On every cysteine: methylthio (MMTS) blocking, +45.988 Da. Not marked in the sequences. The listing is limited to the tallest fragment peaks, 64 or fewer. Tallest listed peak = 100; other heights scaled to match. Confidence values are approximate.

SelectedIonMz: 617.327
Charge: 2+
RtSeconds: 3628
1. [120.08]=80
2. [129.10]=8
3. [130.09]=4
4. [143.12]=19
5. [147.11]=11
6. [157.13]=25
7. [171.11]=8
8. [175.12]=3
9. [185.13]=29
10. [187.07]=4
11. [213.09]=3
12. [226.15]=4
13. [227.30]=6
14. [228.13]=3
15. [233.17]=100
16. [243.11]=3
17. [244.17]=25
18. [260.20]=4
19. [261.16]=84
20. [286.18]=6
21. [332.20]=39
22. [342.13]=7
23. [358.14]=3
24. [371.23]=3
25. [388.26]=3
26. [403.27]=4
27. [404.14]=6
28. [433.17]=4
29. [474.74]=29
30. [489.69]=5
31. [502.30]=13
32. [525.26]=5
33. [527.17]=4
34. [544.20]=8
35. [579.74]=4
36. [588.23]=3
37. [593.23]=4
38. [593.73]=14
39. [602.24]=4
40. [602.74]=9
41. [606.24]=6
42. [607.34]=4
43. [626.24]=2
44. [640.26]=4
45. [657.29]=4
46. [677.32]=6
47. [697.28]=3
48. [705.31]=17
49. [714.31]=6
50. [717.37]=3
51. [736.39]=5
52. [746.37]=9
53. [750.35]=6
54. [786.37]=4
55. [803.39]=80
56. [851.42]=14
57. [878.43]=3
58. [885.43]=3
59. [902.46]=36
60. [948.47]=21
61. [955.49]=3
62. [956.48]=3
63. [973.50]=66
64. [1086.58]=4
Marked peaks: 147.11 = y1 | 260.20 = y2 | 388.26 = y3 | 502.30 = y4 | 746.37 = y6 | 803.39 = y7 | 902.46 = y8 | 973.50 = y9 | 1086.58 = y10 | 261.16 = b2 | 332.20 = b3 | 129.10 = y1-H2O | 130.09 = y1-NH3 | 371.23 = y3-NH3 | 786.37 = y7-NH3 | 885.43 = y8-NH3 | 955.49 = y9-H2O | 956.48 = y9-NH3 | 233.17 = a2 | 143.12 = int. AV-CO | 157.13 = int. LA-CO | 171.11 = int. AV | 185.13 = int. LA | 187.07 = int. GE | 228.13 = int. AVG | 243.11 = int. NQ | 358.14 = int. DNQ | 120.08 = immonium F
Peptide call: FLAVGEDNQIK
Assignment confidence: 99%
Molecular formula: C55H88N14O18; Monoisotopic mass: 1232.6401 Da; Matched intensity: 72%; Bonds covered: 9 of 10; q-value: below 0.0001

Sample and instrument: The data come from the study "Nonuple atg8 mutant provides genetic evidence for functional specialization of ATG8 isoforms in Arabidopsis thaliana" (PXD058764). Organism: Arabidopsis thaliana. The digesting enzyme was trypsin. Measured on Orbitrap Exploris 480 (HCD).